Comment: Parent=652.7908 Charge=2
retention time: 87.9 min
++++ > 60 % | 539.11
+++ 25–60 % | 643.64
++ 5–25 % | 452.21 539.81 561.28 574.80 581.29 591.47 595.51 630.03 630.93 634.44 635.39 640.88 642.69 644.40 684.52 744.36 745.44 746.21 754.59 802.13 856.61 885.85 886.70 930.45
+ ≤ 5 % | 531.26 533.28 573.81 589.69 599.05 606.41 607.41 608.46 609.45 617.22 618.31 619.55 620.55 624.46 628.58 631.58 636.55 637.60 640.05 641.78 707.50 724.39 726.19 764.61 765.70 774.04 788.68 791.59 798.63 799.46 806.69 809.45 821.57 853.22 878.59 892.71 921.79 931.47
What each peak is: 452.21 y3 +NYR, 581.29 y4 +E, 744.36 y5 +Y, 930.45 y6 +W, 574.80 y8(2+) +SM, 561.28 b5, 724.39 b6 +Y, 643.64 prec-H2O(2+), 745.44 y5 M+1, 931.47 y6 M+1
Hits:
1) GVSMWYENYR | confident
Elemental formula: C59H81N15O17S
Intensity explained: 23%
Bond coverage: 5 of 9
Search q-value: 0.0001
Order taken from the database: G1-V2, S3-M4, N8-R10

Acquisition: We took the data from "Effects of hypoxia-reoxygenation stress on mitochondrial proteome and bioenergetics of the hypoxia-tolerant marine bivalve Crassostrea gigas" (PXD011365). Sample organism: Magallana gigas. The sample: material: gill mitochondria; extract: phosphoprotein-enriched mitochondrial proteins. Proteins were digested with trypsin. The experiment used CID for fragmentation. The fragment scans are low resolution (about ±0.5 m/z).